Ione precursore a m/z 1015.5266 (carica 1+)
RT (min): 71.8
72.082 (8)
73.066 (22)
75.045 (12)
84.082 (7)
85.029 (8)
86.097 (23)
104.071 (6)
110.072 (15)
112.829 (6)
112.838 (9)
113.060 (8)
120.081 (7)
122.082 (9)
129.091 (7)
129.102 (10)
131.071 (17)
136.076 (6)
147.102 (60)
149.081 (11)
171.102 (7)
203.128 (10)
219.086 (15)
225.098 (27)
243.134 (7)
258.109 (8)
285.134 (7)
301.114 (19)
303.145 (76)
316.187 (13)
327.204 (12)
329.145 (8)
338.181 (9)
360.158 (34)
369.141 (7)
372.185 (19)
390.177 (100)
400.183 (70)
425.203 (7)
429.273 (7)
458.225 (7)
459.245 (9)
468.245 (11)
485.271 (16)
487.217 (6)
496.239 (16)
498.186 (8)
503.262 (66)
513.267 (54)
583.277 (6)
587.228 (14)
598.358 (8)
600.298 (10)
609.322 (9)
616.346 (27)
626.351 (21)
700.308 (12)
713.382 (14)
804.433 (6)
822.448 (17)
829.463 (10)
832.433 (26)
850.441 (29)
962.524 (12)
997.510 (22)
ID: GENVIISHF
Estimated probability: 99%
PTMs: none
Bond coverage: 7 of 8
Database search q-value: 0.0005
Source protein: Patatin-like phospholipase domain-containing protein 2 (PNPLA2, Q96AD5)
Residues: 124-132
Species: Homo sapiens
Observed mass: 1014.519 Da
Order not fixed by the main ion series: G1-E2
Identified fragments: 303.145 = y2, 390.177 = y3, 503.262 = y4, 616.346 = y5, 829.463 = y7, 301.114 = b3, 400.183 = b4, 513.267 = b5, 626.351 = b6, 713.382 = b7, 850.441 = b8, 285.134 = y2-18, 496.239 = b5-17, 609.322 = b6-17, 832.433 = b8-18, 372.185 = a4, 485.271 = a5, 598.358 = a6, 822.448 = a8, 997.510 = precursor-18, 225.098 = internal SH, 327.204 = internal NVI, 338.181 = internal ISH, 72.082 = immonium V, 86.097 = immonium L/I, 110.072 = immonium H, 120.081 = immonium F

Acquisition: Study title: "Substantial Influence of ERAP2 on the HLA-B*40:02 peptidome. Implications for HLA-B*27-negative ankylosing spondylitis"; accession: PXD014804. The analysed material came from Homo sapiens. Sample details: strain: HMy2.C1R transfected with HLA-B*40:02; material: B lymphoblastoid cells; extract: HLA class I-bound peptides (W6/32 immunoaffinity, acid elution). Digestion protocol: none (no protease). Data were collected with HCD fragmentation on Q Exactive.